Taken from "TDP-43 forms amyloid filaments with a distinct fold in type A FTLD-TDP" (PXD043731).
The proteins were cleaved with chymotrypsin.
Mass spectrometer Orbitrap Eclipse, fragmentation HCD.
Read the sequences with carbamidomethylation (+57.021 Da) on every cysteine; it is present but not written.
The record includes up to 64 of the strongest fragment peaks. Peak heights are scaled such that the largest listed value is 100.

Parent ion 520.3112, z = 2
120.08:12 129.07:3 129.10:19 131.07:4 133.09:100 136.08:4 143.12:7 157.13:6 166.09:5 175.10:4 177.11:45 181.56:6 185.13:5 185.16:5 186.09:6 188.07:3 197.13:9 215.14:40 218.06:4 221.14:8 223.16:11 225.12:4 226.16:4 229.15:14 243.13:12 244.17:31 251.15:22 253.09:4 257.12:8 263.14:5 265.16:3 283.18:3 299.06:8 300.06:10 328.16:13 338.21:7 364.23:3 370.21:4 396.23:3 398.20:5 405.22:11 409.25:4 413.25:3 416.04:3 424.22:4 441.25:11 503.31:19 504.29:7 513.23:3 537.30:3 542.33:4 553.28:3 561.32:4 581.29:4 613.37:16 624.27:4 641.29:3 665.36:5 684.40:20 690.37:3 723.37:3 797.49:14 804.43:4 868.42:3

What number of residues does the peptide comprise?
10 amino acid residues.

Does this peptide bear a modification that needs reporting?
No, there is none to report.

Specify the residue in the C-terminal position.
Lysine [K].

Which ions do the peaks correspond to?
m/z 215.14: a2
m/z 244.17: y2
m/z 684.40: y7
m/z 129.10: y1-18
m/z 613.37: y6
m/z 797.49: y8
m/z 328.16: internal-AANA
m/z 243.13: b2
m/z 257.12: internal-AAN
m/z 338.21: b3-18
m/z 665.36: b7-18
m/z 370.21: internal-LAAN
m/z 226.16: y2-18
m/z 542.33: y5
m/z 225.12: b2-18
m/z 409.25: b4-18
m/z 396.23: internal-NAIP

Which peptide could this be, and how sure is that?
EILAANAIPK - 99%